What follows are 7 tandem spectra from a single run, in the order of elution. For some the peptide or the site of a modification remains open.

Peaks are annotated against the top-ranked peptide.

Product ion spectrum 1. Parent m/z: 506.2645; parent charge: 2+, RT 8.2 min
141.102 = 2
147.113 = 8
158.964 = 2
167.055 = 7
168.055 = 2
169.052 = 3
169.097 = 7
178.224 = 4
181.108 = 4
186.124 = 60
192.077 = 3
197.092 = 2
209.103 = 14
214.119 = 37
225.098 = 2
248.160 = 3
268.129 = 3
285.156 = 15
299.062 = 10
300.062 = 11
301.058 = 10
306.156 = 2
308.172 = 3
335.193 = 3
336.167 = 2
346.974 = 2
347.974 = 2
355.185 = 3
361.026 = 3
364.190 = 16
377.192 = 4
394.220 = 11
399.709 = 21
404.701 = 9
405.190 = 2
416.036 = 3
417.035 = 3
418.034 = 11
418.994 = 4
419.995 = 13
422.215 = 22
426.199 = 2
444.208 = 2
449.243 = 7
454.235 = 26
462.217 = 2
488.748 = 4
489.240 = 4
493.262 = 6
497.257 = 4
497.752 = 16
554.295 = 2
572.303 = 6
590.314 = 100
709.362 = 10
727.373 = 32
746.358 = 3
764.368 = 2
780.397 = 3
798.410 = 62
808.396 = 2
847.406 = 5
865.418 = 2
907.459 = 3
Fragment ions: y1 = 147.113, y3 = 335.193, y5 = 493.262, b2 = 209.103, b3 = 306.156, b4 = 377.192, b10 = 865.418, b10-H2O = 847.406, a2 = 181.108, precursor-H2O(2+) = 497.257, precursor-NH3(2+) = 497.752, int AAA = 214.119, int AAAA = 285.156
Rank 1: AHPAAAASTSK - tentative, 60%; else AHPAAAASSTK - speculative, 15%

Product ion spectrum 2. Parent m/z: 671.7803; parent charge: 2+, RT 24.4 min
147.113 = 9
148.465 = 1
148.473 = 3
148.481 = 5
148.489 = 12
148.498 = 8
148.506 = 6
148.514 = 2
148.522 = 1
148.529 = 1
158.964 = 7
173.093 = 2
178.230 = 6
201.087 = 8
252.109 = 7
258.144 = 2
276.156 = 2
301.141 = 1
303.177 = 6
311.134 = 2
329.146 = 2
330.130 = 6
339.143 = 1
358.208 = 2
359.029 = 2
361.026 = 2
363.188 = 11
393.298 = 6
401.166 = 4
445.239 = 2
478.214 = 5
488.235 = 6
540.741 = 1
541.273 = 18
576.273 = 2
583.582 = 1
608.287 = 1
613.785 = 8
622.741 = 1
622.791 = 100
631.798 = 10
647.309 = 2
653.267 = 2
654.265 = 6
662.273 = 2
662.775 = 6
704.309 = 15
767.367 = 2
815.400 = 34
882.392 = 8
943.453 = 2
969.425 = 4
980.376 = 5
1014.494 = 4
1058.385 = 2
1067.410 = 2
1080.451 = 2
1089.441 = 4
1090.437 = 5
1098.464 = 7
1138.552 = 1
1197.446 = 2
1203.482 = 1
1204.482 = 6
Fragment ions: y1 = 147.113, y2 = 276.156, y3 = 363.188, y4 = 478.214, y6 = 704.309, b8 = 980.376, b9 = 1067.410, y2-H2O = 258.144, b5-H3PO4 = 541.273, b7-H3PO4 = 767.367, b8-H3PO4 = 882.392, b9-H3PO4 = 969.425, b10-H3PO4 = 1098.464, precursor-H3PO4(2+) = 622.791, precursor-H2O(2+) = 662.775
Rank 1: RESVS(ph)PEDSEK - good, 90%; else RES(ph)VSPEDSEK - speculative, 10%
Calculated mass: 1341.5450 Da | Organism: Mus musculus

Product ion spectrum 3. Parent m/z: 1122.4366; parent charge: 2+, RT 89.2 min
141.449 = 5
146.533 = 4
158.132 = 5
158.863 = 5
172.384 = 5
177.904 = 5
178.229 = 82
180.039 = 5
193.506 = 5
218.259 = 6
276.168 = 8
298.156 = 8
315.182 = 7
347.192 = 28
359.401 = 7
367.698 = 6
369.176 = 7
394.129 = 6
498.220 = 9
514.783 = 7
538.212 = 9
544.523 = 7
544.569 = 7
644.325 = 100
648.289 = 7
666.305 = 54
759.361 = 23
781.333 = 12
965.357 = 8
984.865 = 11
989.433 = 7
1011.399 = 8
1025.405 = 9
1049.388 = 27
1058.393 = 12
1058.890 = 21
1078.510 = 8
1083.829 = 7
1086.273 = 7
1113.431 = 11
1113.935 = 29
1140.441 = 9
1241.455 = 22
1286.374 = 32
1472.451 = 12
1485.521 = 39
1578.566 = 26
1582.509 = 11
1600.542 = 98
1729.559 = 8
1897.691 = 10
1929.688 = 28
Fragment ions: nothing assigned
Rank 1: unassigned

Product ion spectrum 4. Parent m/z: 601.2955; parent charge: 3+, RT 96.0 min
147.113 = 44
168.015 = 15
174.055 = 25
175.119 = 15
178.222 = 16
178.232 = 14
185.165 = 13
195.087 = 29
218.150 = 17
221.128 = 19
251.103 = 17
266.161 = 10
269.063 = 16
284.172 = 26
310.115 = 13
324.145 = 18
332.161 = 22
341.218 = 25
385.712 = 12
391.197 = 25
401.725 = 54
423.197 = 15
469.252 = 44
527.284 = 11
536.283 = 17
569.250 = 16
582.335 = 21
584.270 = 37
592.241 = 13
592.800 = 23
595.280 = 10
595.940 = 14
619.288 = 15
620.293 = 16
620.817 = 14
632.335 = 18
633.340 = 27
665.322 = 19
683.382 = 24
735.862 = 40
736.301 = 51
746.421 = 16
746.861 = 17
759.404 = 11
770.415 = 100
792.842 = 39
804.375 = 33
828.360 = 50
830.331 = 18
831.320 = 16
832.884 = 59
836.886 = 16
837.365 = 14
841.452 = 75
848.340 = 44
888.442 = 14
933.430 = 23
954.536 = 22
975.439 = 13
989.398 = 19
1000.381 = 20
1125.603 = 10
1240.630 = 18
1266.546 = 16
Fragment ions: y1 = 147.113, y2 = 284.172, y4 = 469.252, y5 = 582.335, y6 = 683.382, y7 = 770.415, y7(2+) = 385.712, y8 = 841.452, y9 = 954.536, y11 = 1125.603, y12 = 1240.630, y12(2+) = 620.817, y14(2+) = 735.862, b2 = 332.161, b7 = 848.340, y2-H2O = 266.161, b7-H2O = 830.331, b7-NH3 = 831.320
Rank 1: IW(diox)TEDGNLASTLGQHK - good, 90%
Calculated mass: 1800.8642 Da | Organism: Mus musculus

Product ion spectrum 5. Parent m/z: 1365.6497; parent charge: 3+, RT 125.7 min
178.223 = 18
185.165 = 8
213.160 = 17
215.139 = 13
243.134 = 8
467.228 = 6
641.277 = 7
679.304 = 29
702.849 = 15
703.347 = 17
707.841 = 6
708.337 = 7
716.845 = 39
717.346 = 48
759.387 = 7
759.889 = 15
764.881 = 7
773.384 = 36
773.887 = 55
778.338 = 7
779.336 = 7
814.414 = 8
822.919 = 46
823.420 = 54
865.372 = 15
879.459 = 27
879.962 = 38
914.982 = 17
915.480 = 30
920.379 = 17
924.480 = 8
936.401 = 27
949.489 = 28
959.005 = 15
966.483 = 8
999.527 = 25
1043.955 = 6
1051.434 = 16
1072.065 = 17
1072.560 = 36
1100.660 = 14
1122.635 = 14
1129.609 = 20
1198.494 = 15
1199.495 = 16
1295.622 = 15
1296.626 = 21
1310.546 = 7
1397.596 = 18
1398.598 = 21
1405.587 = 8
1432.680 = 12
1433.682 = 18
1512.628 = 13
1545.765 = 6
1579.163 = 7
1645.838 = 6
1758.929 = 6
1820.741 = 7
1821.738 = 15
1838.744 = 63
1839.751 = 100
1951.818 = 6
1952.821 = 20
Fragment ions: y5 = 641.277, y6 = 778.338, y7 = 865.372, y8 = 936.401, y9 = 1051.434, y10 = 1198.494, y12 = 1397.596, y13 = 1512.628, y16 = 1838.744, y17 = 1951.818, b2 = 213.160, b9 = 924.480, b12 = 1295.622, b13 = 1432.680, b13(2+) = 716.845, b14 = 1545.765, b14(2+) = 773.384, b15(2+) = 822.919, b16(2+) = 879.459, b17(2+) = 914.982, b20(2+) = 1072.065, y16-H2O = 1820.741, y16-NH3 = 1821.738, b13-H2O(2+) = 707.841, b13-NH3(2+) = 708.337, b14-NH3(2+) = 764.881, b15-NH3(2+) = 814.414, b18-H2O(2+) = 949.489, b19-NH3(2+) = 999.527, a2 = 185.165, b13(2+) 13C = 717.346, b14(2+) 13C = 773.887, y6 13C = 779.336, b15(2+) 13C = 823.420, b16(2+) 13C = 879.962, b17(2+) 13C = 915.480, b20(2+) 13C = 1072.560, y10 13C = 1199.495, b12 13C = 1296.626, y12 13C = 1398.598, b13 13C = 1433.682, y16 13C = 1839.751, y17 13C = 1952.821
Rank 1: LVLGTHTSDEQNHLVIASVQLPNDDAQFDASHYDSEK via the M+1 peak - fair, 70%; else LVLGTHTSDEQNHLVIASVQLPN(deam)DDAQFDASHYDSEK - speculative, 10%

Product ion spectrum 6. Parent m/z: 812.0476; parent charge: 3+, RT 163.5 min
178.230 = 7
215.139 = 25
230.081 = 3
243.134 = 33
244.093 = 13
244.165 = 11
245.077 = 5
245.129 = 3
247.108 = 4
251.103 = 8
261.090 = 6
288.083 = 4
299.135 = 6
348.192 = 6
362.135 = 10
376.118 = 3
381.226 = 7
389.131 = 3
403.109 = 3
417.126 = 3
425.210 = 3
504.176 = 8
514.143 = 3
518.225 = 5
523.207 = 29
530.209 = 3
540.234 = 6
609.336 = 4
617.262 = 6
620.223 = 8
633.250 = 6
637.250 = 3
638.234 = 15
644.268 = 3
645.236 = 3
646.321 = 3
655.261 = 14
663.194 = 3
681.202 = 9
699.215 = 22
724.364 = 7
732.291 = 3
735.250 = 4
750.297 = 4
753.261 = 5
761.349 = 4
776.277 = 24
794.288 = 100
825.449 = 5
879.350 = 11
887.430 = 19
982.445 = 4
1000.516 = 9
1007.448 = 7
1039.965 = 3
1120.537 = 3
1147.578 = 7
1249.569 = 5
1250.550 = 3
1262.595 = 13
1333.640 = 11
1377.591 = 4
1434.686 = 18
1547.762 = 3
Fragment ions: y2 = 244.165, y3 = 381.226, y5 = 609.336, y6 = 724.364, y7 = 887.430, y8 = 1000.516, y9 = 1147.578, y10 = 1262.595, y11 = 1333.640, y12 = 1434.686, y13 = 1547.762, y17(2+) = 982.445, y18(2+) = 1039.965, b2 = 243.134, a2 = 215.139, int DN(deam)G = 288.083, int DN(deam)GD = 403.109, int N(deam)GDE = 417.126
Rank 1: IEIDN(deam)GDELTADFLYDEVHPK - good, 90%
Calculated mass: 2433.1224 Da | Organism: Mus musculus

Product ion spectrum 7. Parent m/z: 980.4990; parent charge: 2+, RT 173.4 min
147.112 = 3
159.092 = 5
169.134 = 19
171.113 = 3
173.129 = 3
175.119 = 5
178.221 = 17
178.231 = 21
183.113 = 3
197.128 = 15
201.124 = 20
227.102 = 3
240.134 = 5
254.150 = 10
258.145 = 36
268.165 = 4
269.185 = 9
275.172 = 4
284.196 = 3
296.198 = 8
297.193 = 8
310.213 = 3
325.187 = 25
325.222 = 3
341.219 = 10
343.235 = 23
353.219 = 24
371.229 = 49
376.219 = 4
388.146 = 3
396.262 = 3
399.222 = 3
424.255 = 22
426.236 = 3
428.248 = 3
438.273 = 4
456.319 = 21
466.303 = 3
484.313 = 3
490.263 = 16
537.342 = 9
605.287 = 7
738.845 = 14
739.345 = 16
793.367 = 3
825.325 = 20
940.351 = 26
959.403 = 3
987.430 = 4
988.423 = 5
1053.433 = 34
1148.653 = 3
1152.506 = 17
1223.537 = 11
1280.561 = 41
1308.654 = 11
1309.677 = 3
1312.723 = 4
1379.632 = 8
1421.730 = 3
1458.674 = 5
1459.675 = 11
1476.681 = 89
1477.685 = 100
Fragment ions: y1 = 147.112, y3 = 275.172, y4 = 376.219, y5 = 490.263, y6 = 605.287, y8 = 825.325, y9 = 940.351, y10 = 1053.433, y11 = 1152.506, y12 = 1223.537, y13 = 1280.561, y14 = 1379.632, y15 = 1476.681, y15(2+) = 738.845, b2 = 201.124, b4 = 371.229, b5 = 484.313, y3-NH3 = 258.145, y15-H2O = 1458.674, b2-H2O = 183.113, b3-H2O = 296.198, b4-H2O = 353.219, b5-H2O = 466.303, a2 = 173.129, a4 = 343.235, a5 = 456.319, int PV-CO = 169.134, int LG = 171.113, int PV = 197.128, int PVG = 254.150, int GLP = 268.165, int LGL = 284.196, int LPV = 310.213, int PVGA = 325.187, int GAVI = 341.219, int DNTG = 388.146, int AVIN(deam) = 399.222, int PVGAV = 424.255, int PVGAVI = 537.342, y15(2+) 13C = 739.345, y15 13C = 1477.685
Rank 1: ISLGLPVGAVIN(deam)C(mmts)ADNTGAK - firm, 98%
Calculated mass: 1958.9805 Da | Organism: Mus musculus

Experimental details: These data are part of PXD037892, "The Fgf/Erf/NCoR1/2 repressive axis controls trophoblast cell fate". Source organism: Mus musculus. Sample details: strain: TSGFP trophoblast stem cell line; material: trophoblast stem cells; genotype: Tbl1x-3xFlag overexpression; treatment: PD0325901; dose: 3 µM; extract: anti-FLAG co-immunoprecipitation of nuclear extract, on-bead digest; method: Orbitrap Fusion Lumos. The peptides result from digestion with trypsin. Method used for fragmentation: HCD.